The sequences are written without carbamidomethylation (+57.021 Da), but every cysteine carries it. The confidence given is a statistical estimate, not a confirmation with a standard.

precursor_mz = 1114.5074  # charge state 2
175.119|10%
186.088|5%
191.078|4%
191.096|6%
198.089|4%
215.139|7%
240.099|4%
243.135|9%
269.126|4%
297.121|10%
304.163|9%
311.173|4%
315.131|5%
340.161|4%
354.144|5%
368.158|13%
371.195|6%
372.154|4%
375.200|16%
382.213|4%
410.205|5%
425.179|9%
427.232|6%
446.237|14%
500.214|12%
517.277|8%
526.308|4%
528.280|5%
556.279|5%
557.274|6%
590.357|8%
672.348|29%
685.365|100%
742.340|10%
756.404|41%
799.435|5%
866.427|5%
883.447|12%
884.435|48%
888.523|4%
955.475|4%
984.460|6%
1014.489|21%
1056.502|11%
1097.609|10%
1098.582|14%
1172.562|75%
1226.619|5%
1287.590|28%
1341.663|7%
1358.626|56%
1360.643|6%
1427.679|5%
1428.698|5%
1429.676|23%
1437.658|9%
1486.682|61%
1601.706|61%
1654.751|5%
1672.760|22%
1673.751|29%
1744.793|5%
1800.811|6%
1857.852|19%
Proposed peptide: LEQGGAADGAADGTEEAPAAAAER
How sure: 0.99
Modifications: none; Molecular formula: C89H142N28O39; Precursor mass error: +0.6 ppm; Intensity explained: 71%; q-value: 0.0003; Order not fixed by the main ion series: L1-E2, G5-A6, G13-T14, P18-A19
Assigned peaks: 175.119 y1 | 186.088 int. QG | 215.139 a2 | 243.135 b2 | 297.121 int. EQG-H2O | 304.163 y2 | 311.173 int. APAA | 315.131 int. EQG | 371.195 b3 | 372.154 int. EQGG | 375.200 y3 | 382.213 int. PAAAA | 410.205 b4-H2O | 446.237 y4 | 517.277 y5 | 528.280 a6 | 556.279 b6 | 685.365 y7 | 742.340 b8 | 756.404 y8 | 1014.489 y10 | 1172.562 y12 | 1287.590 y13 | 1358.626 y14 | 1429.676 y15 | 1486.682 y16 | 1601.706 y17 | 1654.751 y18-H2O | 1672.760 y18 | 1673.751 y18 iso1 | 1800.811 y20 | 1857.852 y21

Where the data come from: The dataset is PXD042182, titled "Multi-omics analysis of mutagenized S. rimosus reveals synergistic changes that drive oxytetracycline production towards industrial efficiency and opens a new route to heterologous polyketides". Organism(s): Streptomyces rimosus subsp. rimosus. Peptides were produced with trypsin as the protease. The peptides were measured on Q Exactive HF. Charge deconvolution was applied to those fragments whose charge was readable.